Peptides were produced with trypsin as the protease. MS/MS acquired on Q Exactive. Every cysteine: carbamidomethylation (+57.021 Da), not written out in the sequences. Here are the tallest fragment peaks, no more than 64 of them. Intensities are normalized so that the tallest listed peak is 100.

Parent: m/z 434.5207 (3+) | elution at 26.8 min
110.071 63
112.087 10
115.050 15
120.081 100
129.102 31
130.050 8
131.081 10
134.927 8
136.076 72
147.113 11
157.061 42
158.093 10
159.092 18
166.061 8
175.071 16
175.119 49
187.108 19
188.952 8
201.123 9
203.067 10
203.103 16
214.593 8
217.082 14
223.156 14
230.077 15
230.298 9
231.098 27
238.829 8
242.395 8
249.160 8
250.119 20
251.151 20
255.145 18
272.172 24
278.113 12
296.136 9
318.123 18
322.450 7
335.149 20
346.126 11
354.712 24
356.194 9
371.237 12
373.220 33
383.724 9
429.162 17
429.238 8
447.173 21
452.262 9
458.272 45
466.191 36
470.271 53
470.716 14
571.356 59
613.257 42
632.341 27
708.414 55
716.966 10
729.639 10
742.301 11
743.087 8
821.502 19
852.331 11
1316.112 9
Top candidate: TEDTIEFMCR
Probability correct: 99%
Theoretical neutral mass: 1300.5428 Da
Mass error: -1.9 ppm
Explained intensity: 29%
Cleavages seen: 8 of 9
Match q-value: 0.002
Stretches of unproven order: T1-E2
Fragment ions:
110.071 63 ?
112.087 10 immonium R-NH3
115.050 15 ?
120.081 100 immonium F
129.102 31 ?
130.050 8 ?
131.081 10 ?
134.927 8 ?
136.076 72 ?
147.113 11 ?
157.061 42 ?
158.093 10 y1-NH3
159.092 18 ?
166.061 8 ?
175.071 16 ?
175.119 49 y1
187.108 19 ?
188.952 8 ?
201.123 9 ?
203.067 10 ?
203.103 16 a2
214.593 8 ?
217.082 14 ?
223.156 14 ?
230.077 15 ?
230.298 9 ?
231.098 27 b2
238.829 8 ?
242.395 8 ?
249.160 8 ?
250.119 20 ?
251.151 20 ?
255.145 18 ?
272.172 24 ?
278.113 12 ?
296.136 9 ?
318.123 18 y2-NH3
322.450 7 ?
335.149 20 y2
346.126 11 b3
354.712 24 ?
356.194 9 ?
371.237 12 ?
373.220 33 ?
383.724 9 ?
429.162 17 b4-H2O
429.238 8 ?
447.173 21 b4
452.262 9 ?
458.272 45 ?
466.191 36 y3
470.271 53 ?
470.716 14 ?
571.356 59 ?
613.257 42 y4
632.341 27 ?
708.414 55 ?
716.966 10 ?
729.639 10 ?
742.301 11 y5
743.087 8 ?
821.502 19 ?
852.331 11 ?
1316.112 9 ?